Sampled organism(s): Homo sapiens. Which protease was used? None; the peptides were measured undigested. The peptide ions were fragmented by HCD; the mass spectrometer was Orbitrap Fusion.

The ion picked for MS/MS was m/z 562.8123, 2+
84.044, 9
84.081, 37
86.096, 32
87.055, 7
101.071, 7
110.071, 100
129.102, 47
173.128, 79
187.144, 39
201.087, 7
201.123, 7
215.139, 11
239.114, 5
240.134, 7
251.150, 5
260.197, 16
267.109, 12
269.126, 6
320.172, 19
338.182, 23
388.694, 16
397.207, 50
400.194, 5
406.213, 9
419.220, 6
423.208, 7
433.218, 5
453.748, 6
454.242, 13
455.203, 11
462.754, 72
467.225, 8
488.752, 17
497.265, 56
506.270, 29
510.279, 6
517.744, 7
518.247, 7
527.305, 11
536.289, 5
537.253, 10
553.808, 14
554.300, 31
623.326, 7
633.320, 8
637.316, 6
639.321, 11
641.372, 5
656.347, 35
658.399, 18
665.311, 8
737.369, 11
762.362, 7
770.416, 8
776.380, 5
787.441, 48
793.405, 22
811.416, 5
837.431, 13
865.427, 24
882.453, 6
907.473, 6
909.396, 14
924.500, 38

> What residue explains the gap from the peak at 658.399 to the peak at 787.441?
The peaks are 129.042 apart, matching glutamate (E) with residue mass 129.043.

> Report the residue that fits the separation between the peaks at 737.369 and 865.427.
The gap is 128.058, which matches glutamine (Q), residue mass 128.059.

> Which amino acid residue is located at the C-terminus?
The residue is leucine or isoleucine (L/I).

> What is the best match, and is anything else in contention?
{"SLHERNQKL": "99%"}

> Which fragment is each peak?
84.044 imm E-H2O, 84.081 imm K-NH3, 86.096 imm L/I, 87.055 imm N, 101.071 imm Q, 110.071 imm H, 173.128 a2, 201.123 b2, 239.114 internal HE-CO, 251.150 internal LH, 260.197 y2, 267.109 internal HE, 320.172 b3-H2O, 338.182 b3, 400.194 internal ERN, 423.208 internal HER, 433.218 b7^2+, 453.748 y7-H2O^2+, 454.242 y7-NH3^2+, 462.754 y7^2+, 467.225 b4, 488.752 b8-NH3^2+, 497.265 b8^2+, 527.305 internal RNQK, 537.253 internal HERN, 553.808 p-H2O^2+, 554.300 p-NH3^2+, 623.326 b5, 641.372 y5-NH3, 658.399 y5, 737.369 b6, 770.416 y6-NH3, 787.441 y6, 837.431 a7, 865.427 b7, 907.473 y7-NH3, 924.500 y7

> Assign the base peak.
Identity of m/z 110.071: imm H - the immonium ion of histidine.

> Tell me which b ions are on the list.
b2, b3, b4, b5, b6, b7 and b8.